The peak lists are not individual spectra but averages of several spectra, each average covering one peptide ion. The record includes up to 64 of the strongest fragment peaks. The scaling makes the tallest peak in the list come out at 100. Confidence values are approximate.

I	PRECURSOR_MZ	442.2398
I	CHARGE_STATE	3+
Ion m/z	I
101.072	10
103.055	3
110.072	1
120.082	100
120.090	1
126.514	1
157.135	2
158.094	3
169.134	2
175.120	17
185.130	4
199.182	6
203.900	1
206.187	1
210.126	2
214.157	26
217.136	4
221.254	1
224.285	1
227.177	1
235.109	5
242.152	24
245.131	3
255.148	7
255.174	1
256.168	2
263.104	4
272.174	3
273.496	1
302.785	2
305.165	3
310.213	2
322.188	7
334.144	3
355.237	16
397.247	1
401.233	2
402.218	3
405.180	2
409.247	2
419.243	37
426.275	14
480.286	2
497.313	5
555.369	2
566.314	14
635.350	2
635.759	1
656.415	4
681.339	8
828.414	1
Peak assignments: y1 +R at 175.120 | y2 +F at 322.188 | y3 +P at 419.243 | y3(2+) at 210.126 | y4 +F at 566.314 | y5 +D at 681.339 | y6 +F at 828.414 | b2 +[+57.0215]-AL at 242.152 | b3 +L at 355.237 | b4 +A at 426.275 | b5 +A at 497.313 | y1-NH3 at 158.094 | y2-NH3 at 305.165 | y3-H2O at 401.233 | y3-NH3 at 402.218 | a1 at 101.072 | a2 at 214.157 | internal LA-CO at 157.135 | internal LA at 185.130 | internal LL-CO at 199.182 | internal FP-CO at 217.136 | internal LL at 227.177 | internal FD-CO at 235.109 | internal FP at 245.131 | internal LAA at 256.168 | internal FD at 263.104 | internal AFD at 334.144 | internal AAFD at 405.180 | Imm-F at 120.082
Candidate peptides: {"[+57.0215]-ALLAAFDFPFR": 0.99}
Theoretical neutral mass: 1323.6976 Da | Explained intensity: 88% | Bonds covered: 9 of 10 | Protein: Large ribosomal subunit protein uL5 (rplE, P62399) | Location: 168-178 | Taxon: Escherichia coli | Order not shown by the fragments: A1-L2

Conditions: Origin (species): Escherichia coli. The fragments were produced by HCD.